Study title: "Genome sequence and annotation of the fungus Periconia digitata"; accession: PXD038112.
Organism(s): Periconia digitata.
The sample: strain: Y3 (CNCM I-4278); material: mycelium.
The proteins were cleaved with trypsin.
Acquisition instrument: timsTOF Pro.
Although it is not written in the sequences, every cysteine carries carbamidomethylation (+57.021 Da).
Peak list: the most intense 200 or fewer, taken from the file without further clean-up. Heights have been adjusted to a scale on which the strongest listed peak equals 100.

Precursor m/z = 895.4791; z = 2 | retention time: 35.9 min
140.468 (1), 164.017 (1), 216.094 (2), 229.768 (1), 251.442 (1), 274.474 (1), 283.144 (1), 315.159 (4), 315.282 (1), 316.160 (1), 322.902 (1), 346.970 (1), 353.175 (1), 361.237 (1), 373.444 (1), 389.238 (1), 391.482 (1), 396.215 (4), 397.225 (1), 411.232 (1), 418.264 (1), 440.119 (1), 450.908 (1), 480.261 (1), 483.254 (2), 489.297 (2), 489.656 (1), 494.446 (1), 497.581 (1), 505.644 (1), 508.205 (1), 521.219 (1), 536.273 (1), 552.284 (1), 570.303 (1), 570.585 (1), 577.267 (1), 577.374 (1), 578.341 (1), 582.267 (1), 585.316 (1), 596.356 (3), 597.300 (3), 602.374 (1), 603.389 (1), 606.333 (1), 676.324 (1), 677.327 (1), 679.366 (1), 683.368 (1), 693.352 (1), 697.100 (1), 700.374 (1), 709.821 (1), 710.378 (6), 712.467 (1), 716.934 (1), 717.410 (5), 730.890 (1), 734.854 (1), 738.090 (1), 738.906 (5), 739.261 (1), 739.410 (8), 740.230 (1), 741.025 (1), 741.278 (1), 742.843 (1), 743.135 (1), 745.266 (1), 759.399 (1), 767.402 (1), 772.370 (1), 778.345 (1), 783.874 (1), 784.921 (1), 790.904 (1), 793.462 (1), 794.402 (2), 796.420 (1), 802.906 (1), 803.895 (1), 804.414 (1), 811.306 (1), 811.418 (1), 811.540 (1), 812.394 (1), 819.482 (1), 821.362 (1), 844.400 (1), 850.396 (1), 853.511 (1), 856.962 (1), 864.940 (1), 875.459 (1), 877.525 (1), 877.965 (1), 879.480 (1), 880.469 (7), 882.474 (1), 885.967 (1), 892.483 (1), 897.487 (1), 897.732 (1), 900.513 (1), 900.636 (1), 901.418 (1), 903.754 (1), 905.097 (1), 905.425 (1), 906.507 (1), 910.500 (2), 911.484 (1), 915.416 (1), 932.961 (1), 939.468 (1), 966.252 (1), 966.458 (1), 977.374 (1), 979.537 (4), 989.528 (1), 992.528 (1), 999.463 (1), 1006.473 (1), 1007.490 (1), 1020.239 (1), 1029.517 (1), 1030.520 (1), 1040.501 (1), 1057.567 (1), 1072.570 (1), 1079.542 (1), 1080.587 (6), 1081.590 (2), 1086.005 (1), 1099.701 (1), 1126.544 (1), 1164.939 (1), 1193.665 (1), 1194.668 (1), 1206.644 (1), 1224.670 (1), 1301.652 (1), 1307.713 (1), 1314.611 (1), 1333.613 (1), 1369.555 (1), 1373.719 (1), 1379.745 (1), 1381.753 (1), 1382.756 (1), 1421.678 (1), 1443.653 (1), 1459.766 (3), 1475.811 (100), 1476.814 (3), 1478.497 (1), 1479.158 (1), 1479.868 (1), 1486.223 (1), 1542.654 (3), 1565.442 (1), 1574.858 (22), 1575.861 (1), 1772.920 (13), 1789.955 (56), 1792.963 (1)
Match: SQVPANLTVYDIAGLTK
Certainty: secure
Backbone bonds with an ion: 12 of 16; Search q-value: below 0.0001; Protein match: Obg-like ATPase 1 (PDIGIT_LOCUS957, A0A9W4U200); Taxon: Periconia digitata; Stretches of unproven order: S1-Q2, P4-A5, L15-K17
Fragment matches:
- 216.094: b2
- 315.159: b3
- 316.160: b3+i
- 361.237: y3
- 418.264: y4
- 483.254: b5
- 489.297: y5
- 597.300: b6
- 602.374: y6
- 693.352: b7-17
- 700.374: y7-17
- 710.378: b7
- 717.410: y7
- 794.402: b8-17
- 811.418: b8
- 880.469: y8
- 892.483: b9-18
- 910.500: b9
- 979.537: y9
- 1080.587: y10
- 1081.590: y10+i
- 1193.665: y11
- 1194.668: y11+i
- 1301.652: b12
- 1307.713: y12
- 1475.811: y14
- 1476.814: y14+i
- 1574.858: y15
- 1575.861: y15+i
- 1789.955: parent